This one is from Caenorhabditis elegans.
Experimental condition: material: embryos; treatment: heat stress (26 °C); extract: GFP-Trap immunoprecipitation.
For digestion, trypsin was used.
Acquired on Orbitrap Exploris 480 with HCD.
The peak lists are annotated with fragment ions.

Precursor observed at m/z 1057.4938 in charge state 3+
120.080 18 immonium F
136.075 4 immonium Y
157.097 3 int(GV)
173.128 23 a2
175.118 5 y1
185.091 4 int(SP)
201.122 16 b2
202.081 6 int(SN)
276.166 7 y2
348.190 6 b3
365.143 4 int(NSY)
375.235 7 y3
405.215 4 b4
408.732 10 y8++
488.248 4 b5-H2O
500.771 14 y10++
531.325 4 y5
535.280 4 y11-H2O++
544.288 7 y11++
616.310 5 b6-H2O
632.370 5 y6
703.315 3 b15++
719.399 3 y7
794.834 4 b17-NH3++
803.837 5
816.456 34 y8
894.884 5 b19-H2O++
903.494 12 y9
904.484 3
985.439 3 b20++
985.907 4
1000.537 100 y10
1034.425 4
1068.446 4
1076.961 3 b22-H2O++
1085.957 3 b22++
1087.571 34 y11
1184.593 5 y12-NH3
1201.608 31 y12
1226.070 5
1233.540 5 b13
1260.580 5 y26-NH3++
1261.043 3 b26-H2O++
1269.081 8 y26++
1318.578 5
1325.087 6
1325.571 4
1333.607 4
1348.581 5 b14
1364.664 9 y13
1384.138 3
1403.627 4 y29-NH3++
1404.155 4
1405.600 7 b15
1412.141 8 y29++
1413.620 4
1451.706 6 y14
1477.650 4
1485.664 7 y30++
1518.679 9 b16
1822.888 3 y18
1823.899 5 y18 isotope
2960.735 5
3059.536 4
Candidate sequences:
#1 SLFGTQSSSSHGGN[Deamidated]GISNSYNSPSPSTGVVTR [confident]
Chemical formula: C131H204N40O52 | Calculated monoisotopic mass: 3169.4548 Da | Mass error: +1.5 ppm | Intensity explained: 88% | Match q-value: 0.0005 | Source protein: Ubiquitin carboxyl-terminal hydrolase (usp-4, Q9TYY8) | Protein positions: 238-269 | Protein's organism: Caenorhabditis elegans | Observed mass: 3169.460 Da